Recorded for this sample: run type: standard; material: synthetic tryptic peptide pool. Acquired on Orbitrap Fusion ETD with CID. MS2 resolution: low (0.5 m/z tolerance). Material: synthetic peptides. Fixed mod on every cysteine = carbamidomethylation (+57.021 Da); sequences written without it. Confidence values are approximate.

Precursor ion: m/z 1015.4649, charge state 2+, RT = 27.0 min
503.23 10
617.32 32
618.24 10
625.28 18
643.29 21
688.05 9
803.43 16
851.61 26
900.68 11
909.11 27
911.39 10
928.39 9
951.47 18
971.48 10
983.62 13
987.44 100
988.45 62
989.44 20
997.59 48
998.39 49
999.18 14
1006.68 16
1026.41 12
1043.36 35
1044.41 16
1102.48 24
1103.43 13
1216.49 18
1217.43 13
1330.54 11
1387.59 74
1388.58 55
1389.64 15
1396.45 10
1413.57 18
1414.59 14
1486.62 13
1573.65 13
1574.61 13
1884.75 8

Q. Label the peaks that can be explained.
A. 503.23 y4, 617.32 y5, 803.43 y6, 987.44 y8, 1102.48 y9, 1216.49 y10, 1330.54 y11, 1387.59 y12, 1486.62 y13, 1573.65 y14, 851.61 y15²⁺, 909.11 y16²⁺, 643.29 b6, 928.39 b9, 1043.36 b10, 1413.57 b13, 625.28 b6-H2O, 911.39 b9-NH3, 1026.41 b10-NH3, 1396.45 b13-NH3, 1006.68 parent-H2O²⁺, 618.24 y5 13C, 988.45 y8 13C, 1044.41 b10 13C, 1103.43 y9 13C, 1217.43 y10 13C, 1388.58 y12 13C, 1414.59 b13 13C, 1574.61 y14 13C

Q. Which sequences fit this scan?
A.
1) NVDQSVGNNDPSWNQEVK, 99%